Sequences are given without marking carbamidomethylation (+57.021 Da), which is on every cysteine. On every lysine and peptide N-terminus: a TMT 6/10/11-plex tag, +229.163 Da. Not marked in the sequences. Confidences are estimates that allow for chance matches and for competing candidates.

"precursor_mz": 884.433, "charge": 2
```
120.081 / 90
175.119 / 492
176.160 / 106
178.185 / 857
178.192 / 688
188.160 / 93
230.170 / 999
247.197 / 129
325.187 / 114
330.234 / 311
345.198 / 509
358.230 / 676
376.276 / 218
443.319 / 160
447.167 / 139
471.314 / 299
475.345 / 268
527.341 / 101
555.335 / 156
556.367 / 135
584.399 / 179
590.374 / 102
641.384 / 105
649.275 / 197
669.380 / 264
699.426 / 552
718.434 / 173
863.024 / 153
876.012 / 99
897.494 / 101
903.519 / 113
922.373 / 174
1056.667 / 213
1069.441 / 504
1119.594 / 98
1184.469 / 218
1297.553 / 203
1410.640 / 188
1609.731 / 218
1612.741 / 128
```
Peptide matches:
  QLLDFGSENACER [99%]
Mods: only the fixed ones
Molecular formula: C71[13C]4H119N20[15N]O26S
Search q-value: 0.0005
Source protein: [Pyruvate dehydrogenase (acetyl-transferring)] kinase isozyme 4, mitochondrial (PDK4, Q16654)
Location: 39-51
Order not shown by the fragments: S7-E8, N9-E12
Labelled peaks:
175.119 y1
649.275 y5
922.373 y8
1069.441 y9
1184.469 y10
1297.553 y11
1410.640 y12
358.230 b1
471.314 b2
584.399 b3
699.426 b4
903.519 b6
1119.594 b8
447.167 y3-17
330.234 a1
443.319 a2
120.081 imm F
230.170 cleaved tag

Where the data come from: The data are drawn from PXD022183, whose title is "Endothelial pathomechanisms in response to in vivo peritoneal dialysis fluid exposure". Sample origin: Homo sapiens. Micro-dissected arteriolar rings lysed in urea/thiourea/CHAPS buffer, FASP tryptic digestion, TMT 10-plex labelling, pooled, high-pH reverse-phase offline fractionation, low-pH nano-LC-MS/MS with data-dependent top-15 HCD on Orbitrap. Protease used: trypsin. The measurements used Q Exactive as the mass spectrometer and HCD for fragmentation.